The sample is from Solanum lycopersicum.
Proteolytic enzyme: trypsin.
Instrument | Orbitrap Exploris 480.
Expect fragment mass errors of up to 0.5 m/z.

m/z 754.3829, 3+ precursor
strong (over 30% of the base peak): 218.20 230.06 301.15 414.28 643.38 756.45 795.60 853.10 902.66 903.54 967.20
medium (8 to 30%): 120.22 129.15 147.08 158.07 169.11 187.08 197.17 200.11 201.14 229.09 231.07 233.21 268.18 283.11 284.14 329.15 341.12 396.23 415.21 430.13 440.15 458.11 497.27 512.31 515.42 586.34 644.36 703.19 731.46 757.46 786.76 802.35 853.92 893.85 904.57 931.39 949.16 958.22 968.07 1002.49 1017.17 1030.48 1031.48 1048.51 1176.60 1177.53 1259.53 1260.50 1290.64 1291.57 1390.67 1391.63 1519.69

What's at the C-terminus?
Lysine (K).

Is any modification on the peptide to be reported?
None.

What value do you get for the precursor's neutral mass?
In daltons, 2260.127, from (m/z − 1.00728) × 3.

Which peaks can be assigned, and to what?
F immonium at 120.22, y1-H2O at 129.15, y1 at 147.08, y2-H2O at 200.11, y2-NH3 at 201.14, y2 at 218.20, b3 at 230.06, a4 at 301.15, b4 at 329.15, y4-H2O at 396.23, y4 at 414.28, y4 isotope at 415.21, b5-H2O at 440.15, b5 at 458.11, y5-H2O at 497.27, y5 at 515.42, y6 at 586.34, y7 at 643.38, y7 isotope at 644.36, y13++ at 703.19, y14++ at 731.46, y8 at 756.45, y8 isotope at 757.46, y15++ at 795.60, y16++ at 853.10, y17++ at 902.66, y9 at 903.54, y9 isotope at 904.57, y18++ at 967.20, y10 at 1002.49, b12 at 1259.53, b12 isotope at 1260.50

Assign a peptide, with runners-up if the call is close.
GGDVEVDQGMRDVFIGATPVAK - 99%